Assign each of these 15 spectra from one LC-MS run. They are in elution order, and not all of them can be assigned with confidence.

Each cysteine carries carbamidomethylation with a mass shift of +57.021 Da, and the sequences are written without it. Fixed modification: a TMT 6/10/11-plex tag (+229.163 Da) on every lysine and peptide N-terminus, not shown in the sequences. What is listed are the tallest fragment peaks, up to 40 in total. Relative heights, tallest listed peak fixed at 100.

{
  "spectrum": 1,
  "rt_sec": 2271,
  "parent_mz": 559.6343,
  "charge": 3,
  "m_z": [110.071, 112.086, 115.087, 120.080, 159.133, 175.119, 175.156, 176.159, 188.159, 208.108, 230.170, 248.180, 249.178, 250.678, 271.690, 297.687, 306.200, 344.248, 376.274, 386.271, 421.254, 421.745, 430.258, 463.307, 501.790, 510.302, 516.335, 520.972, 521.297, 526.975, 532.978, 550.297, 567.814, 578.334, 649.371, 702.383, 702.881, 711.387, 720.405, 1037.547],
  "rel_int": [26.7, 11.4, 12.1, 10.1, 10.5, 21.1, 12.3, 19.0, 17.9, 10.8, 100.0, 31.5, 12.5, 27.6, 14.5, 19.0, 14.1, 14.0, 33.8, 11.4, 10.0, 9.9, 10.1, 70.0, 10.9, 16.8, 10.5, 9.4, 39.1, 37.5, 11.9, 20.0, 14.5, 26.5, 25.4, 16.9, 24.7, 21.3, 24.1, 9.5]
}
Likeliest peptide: RRS[Phospho]FTAADSK, 90%; alternatively RRSFT[Phospho]AADSK, 5%
The doubt is over which residue is modified.
Labelled peaks for the first candidate: y1 +K (376.274) | y2 +S (463.307) | y3 +D (578.334) | y4 +A (649.371) | y5 +A (720.405) | b1 +R (386.271) | b2^2 +R (271.690) | y8-H3PO4 (1037.547) | b3-H3PO4^2 (306.200) | b5-H3PO4^2 (430.258) | precursor-H3PO4^3 (526.975) | imm(R-NH3) (112.086) | imm(F) (120.080) | whole tag (230.170)

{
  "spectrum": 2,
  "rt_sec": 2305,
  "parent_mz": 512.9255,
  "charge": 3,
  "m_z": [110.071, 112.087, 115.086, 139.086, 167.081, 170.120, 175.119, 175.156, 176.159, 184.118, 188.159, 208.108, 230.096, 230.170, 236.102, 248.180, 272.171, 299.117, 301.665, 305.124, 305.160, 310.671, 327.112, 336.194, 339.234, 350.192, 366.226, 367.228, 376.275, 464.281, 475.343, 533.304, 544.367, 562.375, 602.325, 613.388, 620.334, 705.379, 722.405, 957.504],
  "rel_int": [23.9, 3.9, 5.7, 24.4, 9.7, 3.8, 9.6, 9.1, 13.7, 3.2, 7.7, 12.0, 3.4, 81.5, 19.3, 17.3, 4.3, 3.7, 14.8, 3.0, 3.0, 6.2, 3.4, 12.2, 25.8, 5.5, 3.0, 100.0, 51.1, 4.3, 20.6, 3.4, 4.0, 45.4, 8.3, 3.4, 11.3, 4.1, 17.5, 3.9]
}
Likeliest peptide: HPSS[Phospho]PCSVK, 70%; alternatively HPS[Phospho]SPCSVK, 30%
The doubt is over which residue is modified.
Labelled peaks for the first candidate: y1 +K (376.275) | y2 +V (475.343) | y3 +S (562.375) | y4 +C (722.405) | b1 +H (367.228) | b1^2 (184.118) | b2 +P (464.281) | y3-H2O (544.367) | y4-NH3 (705.379) | b3-H2O (533.304) | b4-H3PO4 (620.334) | b4-H3PO4^2 (310.671) | a1 (339.234) | imm(H) (110.071) | whole tag (230.170)

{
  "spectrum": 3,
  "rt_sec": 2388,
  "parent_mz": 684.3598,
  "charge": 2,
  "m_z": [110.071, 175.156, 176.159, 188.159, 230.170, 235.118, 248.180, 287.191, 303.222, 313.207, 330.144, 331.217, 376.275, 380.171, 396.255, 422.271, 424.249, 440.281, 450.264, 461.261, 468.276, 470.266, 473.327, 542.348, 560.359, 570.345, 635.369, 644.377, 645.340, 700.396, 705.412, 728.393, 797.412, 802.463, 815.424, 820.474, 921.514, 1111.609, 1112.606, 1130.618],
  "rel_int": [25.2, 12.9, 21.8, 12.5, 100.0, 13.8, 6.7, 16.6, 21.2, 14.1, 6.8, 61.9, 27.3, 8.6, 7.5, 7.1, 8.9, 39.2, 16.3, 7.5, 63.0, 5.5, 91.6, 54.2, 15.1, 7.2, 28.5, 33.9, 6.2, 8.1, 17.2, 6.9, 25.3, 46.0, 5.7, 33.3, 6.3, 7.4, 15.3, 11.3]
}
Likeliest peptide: THPYS[Phospho]PK, 99%
Labelled peaks: y1 +K (376.275) | y2 +P (473.327) | b1 +T (331.217) | b2 +H (468.276) | b4 +PY (728.393) | y3-H3PO4 (542.348) | y4-H3PO4 (705.412) | y5-H3PO4 (802.463) | y6-H3PO4^2 (470.266) | b2-H2O (450.264) | b5-H3PO4 (797.412) | a1 (303.222) | a2 (440.281) | a4 (700.396) | precursor-H3PO4^2 (635.369) | internal HP (235.118) | imm(H) (110.071) | whole tag (230.170)

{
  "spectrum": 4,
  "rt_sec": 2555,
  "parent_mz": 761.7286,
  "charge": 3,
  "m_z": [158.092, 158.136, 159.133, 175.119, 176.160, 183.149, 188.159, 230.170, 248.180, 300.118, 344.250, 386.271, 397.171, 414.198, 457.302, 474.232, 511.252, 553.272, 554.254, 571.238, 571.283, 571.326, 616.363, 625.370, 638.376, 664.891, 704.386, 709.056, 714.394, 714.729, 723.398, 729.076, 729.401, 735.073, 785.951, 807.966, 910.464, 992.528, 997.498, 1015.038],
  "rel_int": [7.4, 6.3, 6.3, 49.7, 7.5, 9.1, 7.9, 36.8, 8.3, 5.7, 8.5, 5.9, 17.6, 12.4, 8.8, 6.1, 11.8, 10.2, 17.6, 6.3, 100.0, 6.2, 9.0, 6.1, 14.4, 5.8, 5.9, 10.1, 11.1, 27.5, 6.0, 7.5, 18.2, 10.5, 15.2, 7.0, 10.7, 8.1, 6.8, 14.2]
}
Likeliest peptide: RKTS[Phospho]SSTSPLEPPSDR, 55%; alternatively RKT[Phospho]SSSTSPLEPPSDR, 25%; alternatively another sequence or form, 20%
The doubt is over which residue is modified.
Labelled peaks for the first candidate: y1 +R (175.119) | y4 +PSD (474.232) | y5 +P (571.283) | y8 +PLE (910.464) | y9 +S (997.498) | b1 +R (386.271) | y1-NH3 (158.092) | y5-H2O (553.272) | y5-NH3 (554.254) | b4-H3PO4^2 (457.302) | b8-H3PO4^2 (638.376) | b11-H3PO4^2 (807.966) | precursor-H3PO4^3 (729.076) | internal PSD (300.118) | internal PPSD (397.171) | whole tag (230.170)

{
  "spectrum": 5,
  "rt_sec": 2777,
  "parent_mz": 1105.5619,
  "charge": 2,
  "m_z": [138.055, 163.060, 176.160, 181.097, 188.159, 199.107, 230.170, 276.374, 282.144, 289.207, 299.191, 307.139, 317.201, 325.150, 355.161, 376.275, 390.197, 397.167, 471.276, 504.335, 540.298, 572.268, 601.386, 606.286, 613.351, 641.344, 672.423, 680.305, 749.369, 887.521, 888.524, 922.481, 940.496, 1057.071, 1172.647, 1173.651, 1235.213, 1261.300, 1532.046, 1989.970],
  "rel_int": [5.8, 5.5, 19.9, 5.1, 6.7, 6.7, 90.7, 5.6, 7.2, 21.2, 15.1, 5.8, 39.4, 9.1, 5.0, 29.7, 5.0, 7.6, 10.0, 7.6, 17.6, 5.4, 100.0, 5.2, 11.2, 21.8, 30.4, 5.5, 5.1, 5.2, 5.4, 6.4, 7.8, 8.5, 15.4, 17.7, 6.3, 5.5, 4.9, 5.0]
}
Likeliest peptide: SPGS[Phospho]TPTTPTSSQAPQK, 45%; alternatively SPGST[Phospho]PTTPTSSQAPQK, 40%; alternatively SPGSTPTT[Phospho]PTSSQAPQK, 5%
The doubt is over which residue is modified.
Labelled peaks for the first candidate: y1 +K (376.275) | y2 +Q (504.335) | y3 +P (601.386) | y4 +A (672.423) | y6 +SQ (887.521) | y9 +PTS (1172.647) | b1 +S (317.201) | b3 +PG (471.276) | b4-H3PO4 (540.298) | b5-H3PO4 (641.344) | b8-H3PO4 (940.496) | a1 (289.207) | internal TP-H2O (181.097) | internal TP (199.107) | internal PTSSQA (572.268) | whole tag (230.170) | y6 iso1 (888.524) | y9 iso1 (1173.651)

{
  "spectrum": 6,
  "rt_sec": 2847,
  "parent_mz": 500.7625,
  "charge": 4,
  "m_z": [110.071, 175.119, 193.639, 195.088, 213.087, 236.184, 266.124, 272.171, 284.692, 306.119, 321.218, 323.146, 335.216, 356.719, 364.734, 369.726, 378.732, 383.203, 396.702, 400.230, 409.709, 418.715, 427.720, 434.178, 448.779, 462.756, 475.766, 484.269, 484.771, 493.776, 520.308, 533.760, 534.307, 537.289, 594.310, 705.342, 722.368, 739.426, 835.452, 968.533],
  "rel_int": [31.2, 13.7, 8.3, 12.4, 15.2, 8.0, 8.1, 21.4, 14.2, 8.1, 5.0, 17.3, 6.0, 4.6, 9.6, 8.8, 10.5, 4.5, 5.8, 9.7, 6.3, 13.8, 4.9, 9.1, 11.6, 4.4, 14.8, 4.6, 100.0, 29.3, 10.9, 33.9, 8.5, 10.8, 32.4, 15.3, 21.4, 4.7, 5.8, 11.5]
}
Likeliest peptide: RLS[Phospho]TSPDVIQGHQPR, 90%; alternatively RLST[Phospho]SPDVIQGHQPR, 5%
The doubt is over which residue is modified.
Labelled peaks for the first candidate: y1 +R (175.119) | y2 +P (272.171) | y3 +Q (400.230) | y4 +H (537.289) | y5 +G (594.310) | y6 +Q (722.368) | y7 +I (835.452) | b1^2 +R (193.639) | b5^2 (427.720) | b7^2 +PD (533.760) | y3-NH3 (383.203) | y6-NH3 (705.342) | b3-H3PO4^2 (284.692) | b4-H3PO4^2 (335.216) | b5-H3PO4^2 (378.732) | b5-H2O^2 (418.715) | b7-H3PO4 (968.533) | b7-H3PO4^2 (484.771) | b8-H3PO4^2 (534.307) | internal GH (195.088) | internal PD (213.087) | internal HQ (266.124) | internal QGH (323.146) | imm(H) (110.071)

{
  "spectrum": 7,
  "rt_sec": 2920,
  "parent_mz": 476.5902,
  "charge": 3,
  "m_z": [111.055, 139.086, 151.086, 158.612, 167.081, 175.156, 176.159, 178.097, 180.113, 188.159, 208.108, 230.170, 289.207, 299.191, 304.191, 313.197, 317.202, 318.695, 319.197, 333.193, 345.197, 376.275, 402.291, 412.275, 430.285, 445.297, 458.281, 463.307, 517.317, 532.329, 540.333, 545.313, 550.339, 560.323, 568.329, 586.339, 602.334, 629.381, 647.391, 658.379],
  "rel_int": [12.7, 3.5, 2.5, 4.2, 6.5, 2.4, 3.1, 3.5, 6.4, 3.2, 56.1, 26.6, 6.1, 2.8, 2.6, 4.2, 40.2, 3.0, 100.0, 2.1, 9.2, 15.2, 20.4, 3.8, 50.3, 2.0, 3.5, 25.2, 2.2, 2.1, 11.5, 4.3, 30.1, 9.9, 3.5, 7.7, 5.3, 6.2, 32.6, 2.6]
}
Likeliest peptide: SLSS[Phospho]PPSSK, 99%
Labelled peaks: y1 +K (376.275) | y2 +S (463.307) | y3 +S (550.339) | y4 +P (647.391) | b1 +S (317.202) | b2 +L (430.285) | b3 +S (517.317) | y2-H2O (445.297) | y3-H2O (532.329) | y4-H2O (629.381) | b2-H2O (412.275) | b4-H3PO4 (586.339) | a1 (289.207) | a2 (402.291) | whole tag (230.170)

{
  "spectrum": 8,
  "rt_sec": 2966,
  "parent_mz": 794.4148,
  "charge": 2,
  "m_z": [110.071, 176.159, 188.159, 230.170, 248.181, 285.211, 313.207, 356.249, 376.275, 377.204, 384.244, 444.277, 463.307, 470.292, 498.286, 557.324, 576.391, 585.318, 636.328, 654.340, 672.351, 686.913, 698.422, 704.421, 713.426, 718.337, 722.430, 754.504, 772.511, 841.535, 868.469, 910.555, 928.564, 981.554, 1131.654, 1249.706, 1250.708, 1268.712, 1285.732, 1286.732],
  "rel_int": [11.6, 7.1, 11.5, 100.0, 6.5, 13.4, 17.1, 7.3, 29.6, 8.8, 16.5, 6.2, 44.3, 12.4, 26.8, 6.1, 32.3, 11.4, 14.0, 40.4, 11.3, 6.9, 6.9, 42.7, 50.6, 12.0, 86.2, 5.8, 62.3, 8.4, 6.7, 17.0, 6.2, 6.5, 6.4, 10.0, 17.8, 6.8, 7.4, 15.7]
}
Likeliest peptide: M[Oxidation]ANSS[Phospho]PVLSK, 90%; alternatively M[Oxidation]ANS[Phospho]SPVLSK, 5%
The doubt is over which residue is modified.
Labelled peaks for the first candidate: y1 +K (376.275) | y2 +S (463.307) | y3 +L (576.391) | y5 +PV (772.511) | b1 +M[Oxidation] (377.204) | y5-H2O (754.504) | y6-H3PO4 (841.535) | y7-H3PO4 (928.564) | y9-H3PO4^2 (557.324) | b2-CH4SO (384.244) | b3-CH4SO (498.286) | b4-CH4SO (585.318) | b5-H3PO4 (718.337) | whole tag (230.170)

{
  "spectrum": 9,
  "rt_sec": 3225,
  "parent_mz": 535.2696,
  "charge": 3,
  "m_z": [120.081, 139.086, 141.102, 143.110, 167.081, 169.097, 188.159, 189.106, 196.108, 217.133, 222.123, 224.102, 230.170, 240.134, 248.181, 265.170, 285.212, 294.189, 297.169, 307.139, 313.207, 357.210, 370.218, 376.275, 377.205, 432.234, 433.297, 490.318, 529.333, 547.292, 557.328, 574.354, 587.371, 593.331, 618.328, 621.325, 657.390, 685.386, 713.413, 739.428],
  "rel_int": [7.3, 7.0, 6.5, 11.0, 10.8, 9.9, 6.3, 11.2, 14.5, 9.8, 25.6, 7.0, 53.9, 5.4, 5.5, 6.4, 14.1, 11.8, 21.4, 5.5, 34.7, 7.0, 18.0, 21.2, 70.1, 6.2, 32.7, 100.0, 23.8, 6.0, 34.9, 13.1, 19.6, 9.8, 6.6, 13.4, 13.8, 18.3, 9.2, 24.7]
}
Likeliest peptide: M[Oxidation]PFQTS[Phospho]PGGK, 75%; alternatively M[Oxidation]PFQT[Phospho]SPGGK, 25%
The doubt is over which residue is modified.
Labelled peaks for the first candidate: y1 +K (376.275) | y2 +G (433.297) | y3 +G (490.318) | y4 +P (587.371) | y4^2 (294.189) | b1 +M[Oxidation] (377.205) | b3 +PF (621.325) | b3-CH4SO (557.328) | b4-CH4SO (685.386) | a3 (593.331) | imm(F) (120.081) | whole tag (230.170)

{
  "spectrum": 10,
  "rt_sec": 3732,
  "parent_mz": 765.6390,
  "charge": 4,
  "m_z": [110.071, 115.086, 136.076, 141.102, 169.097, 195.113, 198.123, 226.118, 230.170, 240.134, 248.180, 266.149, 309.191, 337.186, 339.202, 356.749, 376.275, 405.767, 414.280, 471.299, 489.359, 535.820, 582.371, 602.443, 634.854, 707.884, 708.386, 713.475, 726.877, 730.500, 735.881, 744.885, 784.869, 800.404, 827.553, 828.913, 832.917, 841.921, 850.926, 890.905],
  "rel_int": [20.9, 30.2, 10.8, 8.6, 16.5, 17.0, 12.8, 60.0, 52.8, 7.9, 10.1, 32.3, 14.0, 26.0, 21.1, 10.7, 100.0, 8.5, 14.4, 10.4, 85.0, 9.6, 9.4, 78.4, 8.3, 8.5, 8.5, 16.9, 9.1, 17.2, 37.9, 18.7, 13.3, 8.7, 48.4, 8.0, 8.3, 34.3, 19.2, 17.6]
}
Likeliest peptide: KRES[Phospho]ESESDET[Phospho]PPAAPQLIK, 50%; alternatively KRES[Phospho]ESES[Phospho]DETPPAAPQLIK, 20%; alternatively KRES[Phospho]ES[Phospho]ESDETPPAAPQLIK, 15%
The doubt is over which residue is modified.
Labelled peaks for the first candidate: y1 +K (376.275) | y2 +I (489.359) | y3 +L (602.443) | y4 +Q (730.500) | y5 +P (827.553) | y5^2 (414.280) | y9^2 (582.371) | y4-NH3 (713.475) | y5-NH3^2 (405.767) | b4-H3PO4^2 (471.299) | b5-H3PO4^2 (535.820) | b9-H3PO4^2 (744.885) | b9-H2O^2 (784.869) | internal PA-CO (141.102) | internal PA (169.097) | internal PP (195.113) | internal PQ-CO (198.123) | internal PQ (226.118) | internal PAA (240.134) | internal PPA (266.149) | internal PPAA (337.186) | internal PQL (339.202) | whole tag (230.170)

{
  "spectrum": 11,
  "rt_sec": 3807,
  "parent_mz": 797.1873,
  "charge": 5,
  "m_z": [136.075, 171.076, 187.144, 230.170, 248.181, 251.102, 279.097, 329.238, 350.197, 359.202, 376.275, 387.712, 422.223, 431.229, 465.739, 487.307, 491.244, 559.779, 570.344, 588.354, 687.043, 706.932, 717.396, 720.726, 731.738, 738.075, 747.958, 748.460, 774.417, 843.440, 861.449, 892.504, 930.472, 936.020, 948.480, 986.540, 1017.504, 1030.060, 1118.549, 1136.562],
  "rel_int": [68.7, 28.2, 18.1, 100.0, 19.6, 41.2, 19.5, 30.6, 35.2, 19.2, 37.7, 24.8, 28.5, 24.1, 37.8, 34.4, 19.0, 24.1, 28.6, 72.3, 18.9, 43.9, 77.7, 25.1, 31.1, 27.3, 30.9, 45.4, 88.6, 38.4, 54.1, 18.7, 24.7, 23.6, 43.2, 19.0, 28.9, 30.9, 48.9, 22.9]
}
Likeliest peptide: VTGTEGSSSTLVDYTSTSSTGGS[Phospho]PVRKS[Phospho]EEK, 25%; alternatively VTGTEGSSSTLVDYTSTS[Phospho]STGGSPVRKS[Phospho]EEK, 5%; alternatively VTGTEGSSSTLVDYTS[Phospho]TSSTGGSPVRKS[Phospho]EEK, 5%; alternatively VTGTEGSSSTLVDYTSTSS[Phospho]TGGSPVRKS[Phospho]EEK, 5%; alternatively another sequence or form, 60%
The doubt is over which residue is modified.
Labelled peaks for the first candidate: y1 +K (376.275) | b1 +V (329.238) | b3 +TG (487.307) | b4 +T (588.354) | b5 +E (717.396) | b6 +G (774.417) | b7 +S (861.449) | b8 +S (948.480) | b10 +ST (1136.562) | y8-H3PO4^2 (706.932) | b4-H2O (570.344) | b7-H2O (843.440) | b8-H2O (930.472) | b9-H2O (1017.504) | b10-H2O (1118.549) | internal DY-CO (251.102) | internal DY (279.097) | imm(Y) (136.075) | whole tag (230.170)

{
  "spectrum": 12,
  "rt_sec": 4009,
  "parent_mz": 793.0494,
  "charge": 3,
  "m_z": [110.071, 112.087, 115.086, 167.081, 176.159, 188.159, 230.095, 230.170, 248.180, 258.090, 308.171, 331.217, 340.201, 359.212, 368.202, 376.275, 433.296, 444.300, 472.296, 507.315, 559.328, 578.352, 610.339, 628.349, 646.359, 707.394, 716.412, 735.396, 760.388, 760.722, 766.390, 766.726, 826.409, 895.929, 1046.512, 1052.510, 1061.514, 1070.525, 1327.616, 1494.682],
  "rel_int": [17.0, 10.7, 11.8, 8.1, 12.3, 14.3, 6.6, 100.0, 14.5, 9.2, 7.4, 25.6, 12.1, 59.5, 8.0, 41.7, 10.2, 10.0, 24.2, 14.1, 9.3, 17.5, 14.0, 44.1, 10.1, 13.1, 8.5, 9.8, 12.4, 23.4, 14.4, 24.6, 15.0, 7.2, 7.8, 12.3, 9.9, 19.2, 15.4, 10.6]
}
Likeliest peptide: EISS[Phospho]PARPCSFEEAMK, 98%
Labelled peaks: y1 +K (376.275) | y2 +M (507.315) | y3 +A (578.352) | y4 +E (707.394) | y9 (1327.616) | y12^2 +PAR (826.409) | b1 +E (359.212) | b2 +I (472.296) | b3 +S (559.328) | b4-H3PO4 (628.349) | a1 (331.217) | a2 (444.300) | precursor-H3PO4^3 (760.388) | internal PC-CO (230.095) | internal PC (258.090) | imm(R-NH3) (112.087) | whole tag (230.170) | precursor-H3PO4^3 iso1 (760.722)

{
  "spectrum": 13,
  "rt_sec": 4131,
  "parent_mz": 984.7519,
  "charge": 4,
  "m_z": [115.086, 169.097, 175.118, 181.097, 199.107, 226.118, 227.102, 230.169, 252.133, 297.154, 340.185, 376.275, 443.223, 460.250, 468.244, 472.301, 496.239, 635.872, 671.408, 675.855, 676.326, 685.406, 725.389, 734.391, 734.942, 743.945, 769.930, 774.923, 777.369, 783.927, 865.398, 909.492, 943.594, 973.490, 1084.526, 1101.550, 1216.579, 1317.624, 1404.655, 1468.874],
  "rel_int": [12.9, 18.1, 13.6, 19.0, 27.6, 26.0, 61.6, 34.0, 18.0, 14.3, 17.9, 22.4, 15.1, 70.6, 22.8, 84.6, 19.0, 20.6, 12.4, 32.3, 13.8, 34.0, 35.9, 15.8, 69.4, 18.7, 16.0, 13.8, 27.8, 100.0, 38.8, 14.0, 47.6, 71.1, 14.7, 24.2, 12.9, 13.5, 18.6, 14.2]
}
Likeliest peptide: SSVKT[Phospho]PETVVPTAPELQASASTDQPVTSEPTSR, 55%; alternatively S[Phospho]SVKTPETVVPTAPELQASASTDQPVTSEPTSR, 20%; alternatively SS[Phospho]VKTPETVVPTAPELQASASTDQPVTSEPTSR, 10%
The doubt is over which residue is modified.
Labelled peaks for the first candidate: y1 +R (175.118) | y4 +PTS (460.250) | y6 +SE (676.326) | y7 +T (777.369) | y9 +PV (973.490) | y10 +Q (1101.550) | y11 +D (1216.579) | y12 +T (1317.624) | y13 +S (1404.655) | b9^2 (734.391) | b10^2 +V (783.927) | y4-NH3 (443.223) | y10-NH3 (1084.526) | b5-H3PO4 (943.594) | b5-H3PO4^2 (472.301) | b8-H3PO4^2 (635.872) | b8-H2O^2 (675.855) | b9-H3PO4^2 (685.406) | b9-H2O^2 (725.389) | b10-H3PO4 (1468.874) | b10-H3PO4^2 (734.942) | b10-H2O^2 (774.923) | b13-H2O^2 (909.492) | internal AP (169.097) | internal PT-H2O (181.097) | internal PT (199.107) | internal QP (226.118) | internal PE (227.102) | internal PEL (340.185) | internal PELQ (468.244) | internal PTAPE (496.239) | whole tag (230.169)

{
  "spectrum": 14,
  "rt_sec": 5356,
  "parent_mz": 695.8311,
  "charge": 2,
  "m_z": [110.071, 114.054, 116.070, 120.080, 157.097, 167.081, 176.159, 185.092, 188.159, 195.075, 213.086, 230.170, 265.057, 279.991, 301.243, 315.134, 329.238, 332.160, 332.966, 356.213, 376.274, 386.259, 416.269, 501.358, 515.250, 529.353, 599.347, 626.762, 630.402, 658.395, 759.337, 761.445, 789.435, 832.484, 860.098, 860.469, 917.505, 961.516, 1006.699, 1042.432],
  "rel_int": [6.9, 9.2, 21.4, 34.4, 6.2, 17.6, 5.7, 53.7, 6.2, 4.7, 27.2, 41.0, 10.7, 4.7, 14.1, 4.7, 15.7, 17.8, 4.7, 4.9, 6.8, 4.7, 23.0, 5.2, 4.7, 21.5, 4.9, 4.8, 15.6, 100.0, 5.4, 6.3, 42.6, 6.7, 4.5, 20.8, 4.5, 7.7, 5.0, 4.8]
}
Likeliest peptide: VSLEMATFS[Phospho]P, 99%
Labelled peaks: y1 +P (116.070) | b1 +V (329.238) | b2 +S (416.269) | b3 +L (529.353) | b4 +E (658.395) | b5 +M (789.435) | b6 +A (860.469) | b7 +T (961.516) | y2-H3PO4 (185.092) | y2-H2O (265.057) | y3-H3PO4 (332.160) | a1 (301.243) | a3 (501.358) | a4 (630.402) | a5 (761.445) | imm(F) (120.080) | whole tag (230.170)

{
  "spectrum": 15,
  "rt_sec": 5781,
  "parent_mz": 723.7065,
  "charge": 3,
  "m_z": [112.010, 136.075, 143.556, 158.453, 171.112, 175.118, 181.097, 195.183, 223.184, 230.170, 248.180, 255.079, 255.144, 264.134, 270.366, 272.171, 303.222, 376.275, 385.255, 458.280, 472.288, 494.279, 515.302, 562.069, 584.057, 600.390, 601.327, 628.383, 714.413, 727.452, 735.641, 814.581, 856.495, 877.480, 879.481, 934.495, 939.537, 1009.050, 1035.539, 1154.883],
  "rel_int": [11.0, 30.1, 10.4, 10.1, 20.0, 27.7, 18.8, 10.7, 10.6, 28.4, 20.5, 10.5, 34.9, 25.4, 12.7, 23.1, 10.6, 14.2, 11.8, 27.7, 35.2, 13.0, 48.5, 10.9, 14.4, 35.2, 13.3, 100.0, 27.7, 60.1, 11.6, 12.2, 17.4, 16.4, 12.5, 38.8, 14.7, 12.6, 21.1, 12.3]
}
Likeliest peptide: LDGLVET[Phospho]PTGYIESLPR, 98%
Labelled peaks: y1 +R (175.118) | y2 +P (272.171) | y3 +L (385.255) | y4 +S (472.288) | y5 +E (601.327) | y6 +I (714.413) | y7 +Y (877.480) | y8 +G (934.495) | y9 +T (1035.539) | b2 +LD (458.280) | b3 +G (515.302) | b4 +L (628.383) | b5 +V (727.452) | b6 +E (856.495) | y2-NH3 (255.144) | b7-H3PO4 (939.537) | a4 (600.390) | internal GL (171.112) | imm(Y) (136.075) | whole tag (230.170)

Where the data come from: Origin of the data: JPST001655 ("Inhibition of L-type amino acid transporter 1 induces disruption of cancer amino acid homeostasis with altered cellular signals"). The sample was prepared from Homo sapiens. The sample: material: biliary tract cancer cells; strain: KKU-213; time: 30 min; extract: Fe(III)-IMAC phosphopeptide enrichment. Peptides were produced with trypsin as the protease. Data were collected on Q Exactive.